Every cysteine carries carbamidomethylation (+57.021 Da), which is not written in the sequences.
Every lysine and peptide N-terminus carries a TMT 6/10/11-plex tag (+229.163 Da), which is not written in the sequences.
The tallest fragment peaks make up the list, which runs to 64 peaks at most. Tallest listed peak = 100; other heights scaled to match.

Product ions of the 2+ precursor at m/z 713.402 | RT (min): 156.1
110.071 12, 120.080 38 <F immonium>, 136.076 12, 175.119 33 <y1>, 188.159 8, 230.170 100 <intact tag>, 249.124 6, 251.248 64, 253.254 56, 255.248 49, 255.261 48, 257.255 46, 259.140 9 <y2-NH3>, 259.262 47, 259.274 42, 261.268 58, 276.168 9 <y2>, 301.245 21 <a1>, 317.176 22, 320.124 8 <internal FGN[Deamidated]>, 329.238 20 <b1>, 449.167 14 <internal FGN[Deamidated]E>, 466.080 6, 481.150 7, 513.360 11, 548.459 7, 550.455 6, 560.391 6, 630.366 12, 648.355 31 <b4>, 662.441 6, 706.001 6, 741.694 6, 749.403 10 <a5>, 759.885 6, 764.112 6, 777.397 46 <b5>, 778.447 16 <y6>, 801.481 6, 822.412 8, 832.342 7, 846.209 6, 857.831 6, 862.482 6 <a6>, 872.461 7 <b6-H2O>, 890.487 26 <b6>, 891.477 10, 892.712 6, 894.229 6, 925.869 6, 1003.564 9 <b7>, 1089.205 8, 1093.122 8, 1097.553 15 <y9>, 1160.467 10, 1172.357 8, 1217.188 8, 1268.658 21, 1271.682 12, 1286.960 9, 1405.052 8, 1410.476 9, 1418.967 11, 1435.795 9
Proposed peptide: VFGN[Deamidated]ELLFTR
Probability correct: 98%
Formula: C64[13C]4H105N14[15N]O18
Calculated monoisotopic mass: 1424.7867 Da
Backbone bonds with an ion: 7 of 9
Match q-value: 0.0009
Measured neutral mass: 1424.789 Da
Residues whose order the peaks leave open: F2-N4

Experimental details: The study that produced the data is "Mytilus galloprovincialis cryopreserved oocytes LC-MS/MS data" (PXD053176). Organism(s): Mytilus galloprovincialis. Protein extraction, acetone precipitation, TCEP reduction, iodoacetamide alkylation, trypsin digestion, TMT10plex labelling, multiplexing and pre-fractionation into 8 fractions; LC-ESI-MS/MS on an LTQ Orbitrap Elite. The digesting enzyme was trypsin. The data come from LTQ Orbitrap Elite.